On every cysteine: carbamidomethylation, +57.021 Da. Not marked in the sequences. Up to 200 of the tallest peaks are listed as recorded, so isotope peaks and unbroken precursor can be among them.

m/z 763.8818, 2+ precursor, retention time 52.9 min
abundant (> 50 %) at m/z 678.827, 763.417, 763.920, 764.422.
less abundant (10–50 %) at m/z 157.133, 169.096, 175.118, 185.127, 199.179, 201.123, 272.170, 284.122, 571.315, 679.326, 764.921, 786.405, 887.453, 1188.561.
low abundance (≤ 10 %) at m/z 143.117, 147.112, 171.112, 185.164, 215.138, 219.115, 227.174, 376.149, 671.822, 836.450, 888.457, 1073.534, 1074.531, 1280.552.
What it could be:
1. GIPADWTSEALNPR (very strong)
Calculated monoisotopic mass: 1525.7525 Da
Bond coverage: 7 of 13
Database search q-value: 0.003
Neutral mass: 1525.749 Da
Residues the ladder does not order: G1-I2, P3-A4, S8-N12
Fragment assignments: 175.118 y1; 272.170 y2; 786.405 y7; 887.453 y8; 1073.534 y9; 1188.561 y10; 678.827 y12++; 171.112 b2; 143.117 a2; 157.133 int(AL-CO); 169.096 int(PA); 185.127 int(AL); 284.122 int(PAD); 679.326 y12++ isotope; 888.457 y8 isotope; 1074.531 y9 isotope

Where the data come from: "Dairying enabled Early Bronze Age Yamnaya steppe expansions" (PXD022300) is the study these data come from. Ancient dental calculus from individuals of the western Eurasian steppe, from the Eneolithic to the Late Bronze Age, was analysed by shotgun palaeoproteomics. The aim was to detect dietary milk proteins and their animal source, and to test whether dairying began at the start of the Early Bronze Age. Each run is one individual's calculus extract. Experimental condition: organism: Homo sapiens; material: dental calculus (ancient). Protease: trypsin. Instrument | Q Exactive HF.